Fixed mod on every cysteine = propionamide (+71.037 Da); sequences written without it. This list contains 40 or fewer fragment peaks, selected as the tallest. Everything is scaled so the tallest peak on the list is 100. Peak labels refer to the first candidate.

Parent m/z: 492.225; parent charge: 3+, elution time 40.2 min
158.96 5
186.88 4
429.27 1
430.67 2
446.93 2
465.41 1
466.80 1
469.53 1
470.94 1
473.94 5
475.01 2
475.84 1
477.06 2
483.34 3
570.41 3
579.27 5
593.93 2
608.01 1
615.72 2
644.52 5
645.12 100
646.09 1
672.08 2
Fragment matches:
y9++	579.27
y10++	645.12
b2+	186.88
a2+	158.96
Interpretation: SVMEVEKNDHCI (prob. 90%)
Modifications: only the fixed ones
Chemical formula: C60H99N17O22S2
Monoisotopic mass: 1473.6592 Da
Intensity explained: 75%
Backbone bonds with an ion: 2 of 11
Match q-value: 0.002
Protein match: 3-methyl-2-oxobutanoate dehydrogenase subunit VorB (CPZ25_019420, A0A4P9CEP2)
Residues: 344-355
Species: Eubacterium maltosivorans

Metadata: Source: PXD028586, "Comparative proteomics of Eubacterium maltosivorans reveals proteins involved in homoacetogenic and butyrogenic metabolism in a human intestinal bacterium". The sample is from Eubacterium maltosivorans. Sample conditions: material: cells; time: late exponential phase. Peptides were produced with trypsin as the protease. The instrument in this experiment was LTQ Orbitrap; ions were fragmented by CID. Fragment masses are of low resolution, good to about 0.5 m/z.